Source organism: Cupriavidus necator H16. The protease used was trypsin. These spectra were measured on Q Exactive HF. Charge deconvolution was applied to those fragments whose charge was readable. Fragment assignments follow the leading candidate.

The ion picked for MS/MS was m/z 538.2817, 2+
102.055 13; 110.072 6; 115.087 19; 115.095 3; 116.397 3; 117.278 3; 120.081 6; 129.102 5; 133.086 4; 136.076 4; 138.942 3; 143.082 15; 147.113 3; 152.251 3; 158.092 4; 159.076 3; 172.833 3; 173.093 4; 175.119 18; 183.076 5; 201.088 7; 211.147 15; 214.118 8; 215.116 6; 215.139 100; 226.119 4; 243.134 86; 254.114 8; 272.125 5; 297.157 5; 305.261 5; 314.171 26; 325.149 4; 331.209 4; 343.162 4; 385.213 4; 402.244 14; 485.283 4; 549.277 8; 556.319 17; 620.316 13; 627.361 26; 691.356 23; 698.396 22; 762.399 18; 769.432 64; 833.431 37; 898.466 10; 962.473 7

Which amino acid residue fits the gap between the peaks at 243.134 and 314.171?
gap=71.037; residue=alanine (A); residue mass=71.037

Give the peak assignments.
mz,ion
175.119,y1 +R
331.209,y3 +GV
402.244,y4 +A
549.277,y5 +M[Oxidation]
620.316,y6 +A
691.356,y7 +A
762.399,y8 +A
833.431,y9 +A
962.473,y10 +E
243.134,b2 +IE
314.171,b3 +A
385.213,b4 +A
158.092,y1-NH3
485.283,y5-CH4SO
556.319,y6-CH4SO
627.361,y7-CH4SO
698.396,y8-CH4SO
769.432,y9-CH4SO
215.139,a2
115.087,int AA-CO
143.082,int AA
173.093,int EA-CO
183.076,int EA-H2O
201.088,int EA
214.118,int AAA
254.114,int EAA-H2O
272.125,int EAA
343.162,int EAAA
102.055,immonium E

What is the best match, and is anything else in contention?
- IEAAAAM[Oxidation]AGVR (confidence 0.99)

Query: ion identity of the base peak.
The peak at m/z 215.139 is the ion a2, which here means the first 2 residues (IE), charge 1+, minus CO.

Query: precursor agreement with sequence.
Expected m/z 538.2819; deviation -0.3 ppm.

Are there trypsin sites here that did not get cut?
The peptide contains none.